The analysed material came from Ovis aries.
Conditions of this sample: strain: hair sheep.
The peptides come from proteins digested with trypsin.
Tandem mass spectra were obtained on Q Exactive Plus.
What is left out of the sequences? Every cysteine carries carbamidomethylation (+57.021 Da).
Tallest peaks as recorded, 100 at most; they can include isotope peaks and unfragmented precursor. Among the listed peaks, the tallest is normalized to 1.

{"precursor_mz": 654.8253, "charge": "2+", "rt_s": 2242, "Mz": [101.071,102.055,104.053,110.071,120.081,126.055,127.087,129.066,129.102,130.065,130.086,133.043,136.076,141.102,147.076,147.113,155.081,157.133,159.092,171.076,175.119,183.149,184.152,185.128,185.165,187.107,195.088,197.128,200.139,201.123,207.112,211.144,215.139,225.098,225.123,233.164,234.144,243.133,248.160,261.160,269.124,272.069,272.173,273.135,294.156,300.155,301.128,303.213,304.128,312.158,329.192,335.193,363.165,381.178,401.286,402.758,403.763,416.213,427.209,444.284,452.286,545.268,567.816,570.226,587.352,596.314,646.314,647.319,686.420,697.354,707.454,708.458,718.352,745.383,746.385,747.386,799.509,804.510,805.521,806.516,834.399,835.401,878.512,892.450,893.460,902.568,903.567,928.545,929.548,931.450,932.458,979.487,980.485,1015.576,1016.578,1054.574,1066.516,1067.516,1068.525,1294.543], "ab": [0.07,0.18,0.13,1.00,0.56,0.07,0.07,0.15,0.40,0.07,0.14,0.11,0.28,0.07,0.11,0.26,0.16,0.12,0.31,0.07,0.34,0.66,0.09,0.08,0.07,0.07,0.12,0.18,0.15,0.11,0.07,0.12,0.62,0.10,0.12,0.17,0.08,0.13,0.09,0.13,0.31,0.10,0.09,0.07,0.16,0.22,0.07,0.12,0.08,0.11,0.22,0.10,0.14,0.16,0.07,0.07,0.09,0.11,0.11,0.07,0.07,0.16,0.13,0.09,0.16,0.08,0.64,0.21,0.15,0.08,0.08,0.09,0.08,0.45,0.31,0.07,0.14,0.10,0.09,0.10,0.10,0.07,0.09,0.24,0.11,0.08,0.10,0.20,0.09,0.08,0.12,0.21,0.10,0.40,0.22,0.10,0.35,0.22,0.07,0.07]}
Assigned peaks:
  102.055 a1+
  120.081 immonium F
  175.119 y1+
  215.139 a2+
  225.123 b2-H2O+
  243.133 b2+
  272.173 y2+
  312.158 b3-H2O+
  329.192 y3+
  545.268 y5+
  646.314 y6+
  647.319 y6+ iso1
  745.383 y7+
  746.385 y7+ iso1
  747.386 y7+ iso2
  892.450 y8+
  893.460 y8+ iso1
  979.487 y9+
  980.485 y9+ iso1
  1066.516 y10+
  1067.516 y10+ iso1
  1068.525 y10+ iso2
Candidate peptides:
* ELSSFVTSEGPR: 99%
Mods: none; Formula: C56H89N15O21; Explained intensity: 33%; Bonds covered: 9 of 11; Precursor neutral mass: 1307.636 Da